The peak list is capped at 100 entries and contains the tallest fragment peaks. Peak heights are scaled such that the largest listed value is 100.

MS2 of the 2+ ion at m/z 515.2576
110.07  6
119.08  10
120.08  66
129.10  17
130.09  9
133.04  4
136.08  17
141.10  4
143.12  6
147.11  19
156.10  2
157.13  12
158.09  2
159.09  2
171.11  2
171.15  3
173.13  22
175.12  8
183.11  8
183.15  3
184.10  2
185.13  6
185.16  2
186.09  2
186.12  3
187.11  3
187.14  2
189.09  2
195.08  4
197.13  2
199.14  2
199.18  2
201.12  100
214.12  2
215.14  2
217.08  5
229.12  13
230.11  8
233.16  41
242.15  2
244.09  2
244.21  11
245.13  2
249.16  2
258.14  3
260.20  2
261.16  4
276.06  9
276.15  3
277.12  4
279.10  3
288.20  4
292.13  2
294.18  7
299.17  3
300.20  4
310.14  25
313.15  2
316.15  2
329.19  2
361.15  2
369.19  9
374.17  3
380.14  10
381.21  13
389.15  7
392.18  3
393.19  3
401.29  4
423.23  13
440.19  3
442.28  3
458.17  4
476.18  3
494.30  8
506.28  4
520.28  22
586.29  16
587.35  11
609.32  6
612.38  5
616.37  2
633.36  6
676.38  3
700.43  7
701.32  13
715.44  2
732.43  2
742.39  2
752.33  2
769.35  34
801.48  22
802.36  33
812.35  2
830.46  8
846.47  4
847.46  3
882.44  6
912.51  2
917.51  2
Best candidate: FIC[Carbamidomethyl]DISFK
Certainty: secure, 99%
Other possibilities: none
Modifications: carbamidomethylation on C3
Molecular formula: C48H72N10O13S
Calculated mass: 1028.5001 Da
Error: +0.5 ppm
Intensity explained: 30%
Backbone bonds with an ion: 7 of 7
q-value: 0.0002
Protein: Sulfotransferase, putative (EHI_197340, C4LVF0)
Position in protein: 355-362
Ion assignments: 147.11: y1; 294.18: y2; 381.21: y3; 494.30: y4; 609.32: y5; 769.35: y6; 882.44: y7; 261.16: b2; 129.10: y1-H2O; 130.09: y1-NH3; 752.33: y6-NH3; 233.16: a2; 393.19: a3; 316.15: int. DIS; 389.15: int. IC[Carbamidomethyl]D; 476.18: int. C[Carbamidomethyl]DIS; 120.08: F immonium; 133.04: C(cam) immonium

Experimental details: Origin (species): Entamoeba histolytica HM-1:IMSS. Digestion: trypsin. MS instrument: Orbitrap Fusion Lumos.